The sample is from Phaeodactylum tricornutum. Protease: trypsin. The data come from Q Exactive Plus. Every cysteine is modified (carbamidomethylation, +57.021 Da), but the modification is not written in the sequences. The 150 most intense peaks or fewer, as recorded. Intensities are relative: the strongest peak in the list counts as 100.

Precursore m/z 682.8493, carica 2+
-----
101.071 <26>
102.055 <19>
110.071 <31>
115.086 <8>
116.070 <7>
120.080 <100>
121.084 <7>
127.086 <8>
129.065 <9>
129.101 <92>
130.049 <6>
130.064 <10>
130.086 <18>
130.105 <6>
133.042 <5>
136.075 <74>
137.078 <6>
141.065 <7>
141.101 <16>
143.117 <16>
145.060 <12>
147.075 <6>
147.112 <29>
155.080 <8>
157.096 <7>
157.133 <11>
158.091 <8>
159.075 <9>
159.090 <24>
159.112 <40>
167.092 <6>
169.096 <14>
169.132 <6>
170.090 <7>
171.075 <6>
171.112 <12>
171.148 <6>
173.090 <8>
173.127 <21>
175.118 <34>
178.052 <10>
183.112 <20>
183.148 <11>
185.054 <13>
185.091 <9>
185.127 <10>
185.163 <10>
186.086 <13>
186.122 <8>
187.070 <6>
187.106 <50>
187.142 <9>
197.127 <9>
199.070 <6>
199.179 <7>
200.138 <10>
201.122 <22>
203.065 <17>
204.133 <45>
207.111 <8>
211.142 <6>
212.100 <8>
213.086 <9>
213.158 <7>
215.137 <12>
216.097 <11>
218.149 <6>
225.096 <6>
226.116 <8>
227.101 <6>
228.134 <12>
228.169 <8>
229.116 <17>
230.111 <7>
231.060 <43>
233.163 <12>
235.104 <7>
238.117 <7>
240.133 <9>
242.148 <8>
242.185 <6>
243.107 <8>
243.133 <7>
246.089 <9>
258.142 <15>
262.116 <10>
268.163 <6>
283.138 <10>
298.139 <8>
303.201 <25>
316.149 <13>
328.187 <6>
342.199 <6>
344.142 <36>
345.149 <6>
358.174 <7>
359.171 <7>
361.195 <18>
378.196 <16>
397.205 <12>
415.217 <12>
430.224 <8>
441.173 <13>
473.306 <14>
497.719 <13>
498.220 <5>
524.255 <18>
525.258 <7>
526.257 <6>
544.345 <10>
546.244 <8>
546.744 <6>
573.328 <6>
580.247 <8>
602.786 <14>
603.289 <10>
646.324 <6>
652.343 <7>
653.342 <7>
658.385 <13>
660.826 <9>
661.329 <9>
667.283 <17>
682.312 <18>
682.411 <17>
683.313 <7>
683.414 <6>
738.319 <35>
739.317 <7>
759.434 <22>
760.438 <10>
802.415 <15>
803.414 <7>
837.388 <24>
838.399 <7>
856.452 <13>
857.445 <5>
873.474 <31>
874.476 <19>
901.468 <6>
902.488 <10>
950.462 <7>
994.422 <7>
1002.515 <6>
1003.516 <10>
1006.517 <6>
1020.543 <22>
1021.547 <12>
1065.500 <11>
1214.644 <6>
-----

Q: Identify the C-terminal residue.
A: Lysine (K).

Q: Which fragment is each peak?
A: 129.101: y(1)-H2O, 130.086: y(1)-NH3, 147.112: y(1), 159.112: a(2), 169.096: b(2)-H2O, 187.106: b(2), 378.196: y(4), 397.205: b(4)-H2O, 415.217: b(4), 580.247: y(6), 667.283: y(7), 738.319: y(8), 739.317: y(8)+i, 837.388: y(9), 950.462: y(10), 1065.500: y(11)

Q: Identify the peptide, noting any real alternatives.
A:
- SVLDLVASSDSGSK - almost certain, 99%

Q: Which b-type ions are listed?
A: b2 and b4.

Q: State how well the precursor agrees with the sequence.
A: Error +0.7 ppm vs. calculated m/z 682.8488.